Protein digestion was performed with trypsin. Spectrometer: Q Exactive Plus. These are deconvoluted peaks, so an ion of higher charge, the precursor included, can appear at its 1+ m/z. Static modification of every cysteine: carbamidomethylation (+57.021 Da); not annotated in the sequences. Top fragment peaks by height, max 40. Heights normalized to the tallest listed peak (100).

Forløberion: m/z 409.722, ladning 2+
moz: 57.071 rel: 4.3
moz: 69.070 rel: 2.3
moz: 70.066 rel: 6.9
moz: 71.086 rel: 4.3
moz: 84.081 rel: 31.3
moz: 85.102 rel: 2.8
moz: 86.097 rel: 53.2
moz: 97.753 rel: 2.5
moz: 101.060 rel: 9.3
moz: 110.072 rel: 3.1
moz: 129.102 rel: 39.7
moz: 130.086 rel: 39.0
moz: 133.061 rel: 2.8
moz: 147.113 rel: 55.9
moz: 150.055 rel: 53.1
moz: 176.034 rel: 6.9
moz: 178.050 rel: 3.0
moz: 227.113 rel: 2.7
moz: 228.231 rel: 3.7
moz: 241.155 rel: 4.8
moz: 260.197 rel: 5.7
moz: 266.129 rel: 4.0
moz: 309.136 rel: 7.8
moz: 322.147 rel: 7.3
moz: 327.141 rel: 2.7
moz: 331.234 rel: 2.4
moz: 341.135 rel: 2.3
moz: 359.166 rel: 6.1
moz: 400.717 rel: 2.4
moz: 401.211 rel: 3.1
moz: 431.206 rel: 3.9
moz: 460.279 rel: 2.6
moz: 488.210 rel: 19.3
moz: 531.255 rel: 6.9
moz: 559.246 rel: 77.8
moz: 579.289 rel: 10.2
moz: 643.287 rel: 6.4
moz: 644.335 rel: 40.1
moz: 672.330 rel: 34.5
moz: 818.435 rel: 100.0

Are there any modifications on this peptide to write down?
None.

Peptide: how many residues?
The peptide is 7 residues long.

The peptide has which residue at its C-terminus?
K (lysine).

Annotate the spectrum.
* 147.113 = y1
* 260.197 = y2
* 331.234 = y3
* 460.279 = y4
* 359.166 = b3
* 488.210 = b4
* 559.246 = b5
* 672.330 = b6
* 129.102 = y1-H2O
* 130.086 = y1-NH3
* 227.113 = b2-NH3
* 531.255 = a5
* 644.335 = a6
* 400.717 = precursor-H2O++
* 401.211 = precursor-NH3++
* 818.435 = precursor
* 84.081 = imm. K-NH3
* 86.097 = imm. L/I

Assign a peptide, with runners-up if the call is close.
SRDEAIK
Assignment confidence: 0.98
Could also be: n/a